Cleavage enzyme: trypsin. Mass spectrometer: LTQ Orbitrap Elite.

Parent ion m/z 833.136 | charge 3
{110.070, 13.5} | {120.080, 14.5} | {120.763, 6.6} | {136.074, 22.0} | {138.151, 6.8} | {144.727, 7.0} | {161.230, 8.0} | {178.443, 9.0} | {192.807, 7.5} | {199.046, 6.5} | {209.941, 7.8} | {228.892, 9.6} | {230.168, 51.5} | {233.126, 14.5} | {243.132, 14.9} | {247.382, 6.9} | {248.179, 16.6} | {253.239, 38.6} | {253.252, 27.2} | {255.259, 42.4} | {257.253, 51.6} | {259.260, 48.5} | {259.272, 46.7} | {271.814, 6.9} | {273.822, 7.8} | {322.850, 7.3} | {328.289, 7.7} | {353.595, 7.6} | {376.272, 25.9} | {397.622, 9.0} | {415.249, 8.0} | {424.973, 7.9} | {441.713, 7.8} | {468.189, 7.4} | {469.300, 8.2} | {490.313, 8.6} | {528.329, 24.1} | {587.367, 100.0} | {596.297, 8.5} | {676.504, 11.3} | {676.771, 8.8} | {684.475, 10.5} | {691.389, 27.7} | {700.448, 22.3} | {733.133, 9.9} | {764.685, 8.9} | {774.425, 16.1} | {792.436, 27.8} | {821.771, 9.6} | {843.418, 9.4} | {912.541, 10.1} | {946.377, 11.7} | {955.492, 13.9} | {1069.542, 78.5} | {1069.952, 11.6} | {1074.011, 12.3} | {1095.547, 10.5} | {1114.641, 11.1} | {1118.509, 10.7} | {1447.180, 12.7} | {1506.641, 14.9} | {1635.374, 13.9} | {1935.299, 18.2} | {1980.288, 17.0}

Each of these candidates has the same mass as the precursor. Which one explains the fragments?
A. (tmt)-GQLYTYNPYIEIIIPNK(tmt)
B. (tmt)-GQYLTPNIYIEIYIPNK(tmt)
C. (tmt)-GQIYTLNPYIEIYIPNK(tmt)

Which one? A, (tmt)-GQLYTYNPYIEIIIPNK(tmt). b and y ions matched to peaks: 10 for A, 7 for B and 8 for C.

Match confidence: 99%
Ions assigned: 587.37 y3, 1069.54 b7, 230.17 tag ion, 792.44 b5, 691.39 b4, 376.27 y1, 528.33 b3, 700.45 y4, 136.07 immonium Y, 774.43 b5-H2O, 955.49 b6, 490.31 y2, 469.30 int. IEII, 415.25 b2